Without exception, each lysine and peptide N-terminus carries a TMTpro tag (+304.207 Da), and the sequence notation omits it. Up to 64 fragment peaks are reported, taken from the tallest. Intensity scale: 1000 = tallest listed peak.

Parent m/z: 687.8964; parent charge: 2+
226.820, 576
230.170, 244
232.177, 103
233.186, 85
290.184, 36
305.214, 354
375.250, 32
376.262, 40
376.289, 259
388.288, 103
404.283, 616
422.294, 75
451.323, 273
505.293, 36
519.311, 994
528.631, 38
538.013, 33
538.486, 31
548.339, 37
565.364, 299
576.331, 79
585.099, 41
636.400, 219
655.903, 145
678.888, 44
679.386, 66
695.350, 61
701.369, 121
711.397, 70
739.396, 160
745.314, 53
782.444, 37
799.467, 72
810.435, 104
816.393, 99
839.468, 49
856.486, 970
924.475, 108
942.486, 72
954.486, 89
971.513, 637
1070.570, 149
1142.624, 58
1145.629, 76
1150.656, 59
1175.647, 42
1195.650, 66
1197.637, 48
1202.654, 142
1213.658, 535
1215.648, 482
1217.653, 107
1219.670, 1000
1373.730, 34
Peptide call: VN[Deamidated]GYANK, probability 0.99
Formula: C49[13C]14H101N11[15N]4O18 | Precursor mass error: -1.3 ppm | Cleavages seen: 6 of 6 | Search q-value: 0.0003 | Measured neutral mass: 1373.778 Da
Explained peaks:
tag ion	305.214
a1	376.289
b1	404.283
y1	451.323
b2	519.311
a3	548.339
y2	565.364
b3	576.331
y3	636.400
parent-H2O^2	678.888
parent-NH3^2	679.386
a4	711.397
b4	739.396
y4-NH3	782.444
y4	799.467
b5	810.435
y5-NH3	839.468
y5	856.486
b6	924.475
y6-NH3	954.486
y6	971.513

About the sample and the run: Protein digestion was performed with trypsin. Mass spectrometer: Orbitrap Fusion Lumos.